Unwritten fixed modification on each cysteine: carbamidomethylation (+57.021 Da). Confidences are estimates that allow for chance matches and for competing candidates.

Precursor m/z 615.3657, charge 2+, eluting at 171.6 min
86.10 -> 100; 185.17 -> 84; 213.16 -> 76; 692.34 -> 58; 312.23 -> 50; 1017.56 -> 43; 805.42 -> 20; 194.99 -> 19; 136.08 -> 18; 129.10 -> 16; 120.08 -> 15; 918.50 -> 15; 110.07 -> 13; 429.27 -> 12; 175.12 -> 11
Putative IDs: {"IVVILPSFGER": "favoured, 70%", "IVVIIPSFGER": "outside chance, 25%"}
These differ only by I and L, which have the same mass.
Fragment ions (top candidate): 175.12 is y1, 692.34 is y6, 805.42 is y7, 918.50 is y8, 1017.56 is y9, 213.16 is b2, 312.23 is b3, 185.17 is a2, 86.10 is imm(L/I), 120.08 is imm(F)

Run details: Sample details: organism: Thalassiosira pseudonana; strain: CCMP1335; material: whole cells; treatment: zinc added (no cobalt); time: log phase; medium: EDTA-buffered trace metal seawater medium. Enzyme: trypsin. Mass spectrometer used: Q Exactive.